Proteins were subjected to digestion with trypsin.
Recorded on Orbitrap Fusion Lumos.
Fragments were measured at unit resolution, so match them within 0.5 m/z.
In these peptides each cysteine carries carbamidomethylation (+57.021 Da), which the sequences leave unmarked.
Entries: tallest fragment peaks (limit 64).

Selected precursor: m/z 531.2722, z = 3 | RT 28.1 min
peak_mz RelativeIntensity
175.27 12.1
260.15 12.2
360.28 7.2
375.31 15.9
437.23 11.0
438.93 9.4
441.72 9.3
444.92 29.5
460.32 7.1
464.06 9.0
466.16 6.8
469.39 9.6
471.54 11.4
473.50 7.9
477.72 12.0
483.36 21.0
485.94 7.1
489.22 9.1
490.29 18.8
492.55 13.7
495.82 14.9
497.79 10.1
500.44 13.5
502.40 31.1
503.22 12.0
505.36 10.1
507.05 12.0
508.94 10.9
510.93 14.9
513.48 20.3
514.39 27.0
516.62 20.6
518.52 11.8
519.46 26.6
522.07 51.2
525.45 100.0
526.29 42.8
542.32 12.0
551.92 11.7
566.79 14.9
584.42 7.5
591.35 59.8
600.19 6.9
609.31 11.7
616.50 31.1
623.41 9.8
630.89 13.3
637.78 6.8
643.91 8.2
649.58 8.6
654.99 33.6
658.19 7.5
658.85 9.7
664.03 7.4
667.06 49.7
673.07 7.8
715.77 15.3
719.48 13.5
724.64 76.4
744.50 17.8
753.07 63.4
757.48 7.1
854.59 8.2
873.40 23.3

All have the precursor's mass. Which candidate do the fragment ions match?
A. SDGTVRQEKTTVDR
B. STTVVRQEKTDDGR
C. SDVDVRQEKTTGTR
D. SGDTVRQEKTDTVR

D. How many b and y ions does each candidate match? 16 for A, 4 for B, 5 for C and 19 for D.

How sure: 99%
Peak identities:
525.45 precursor-H2O³⁺
724.64 y12²⁺
753.07 y13²⁺
591.35 y5
667.06 y11²⁺
616.50 y10²⁺
502.40 y13³⁺
873.40 b8
490.29 y4
375.31 y3
566.79 y9²⁺
719.48 y6
260.15 b3
175.27 y1
609.31 b11²⁺
551.92 b10²⁺
437.23 b8²⁺
360.28 y6²⁺
460.32 b5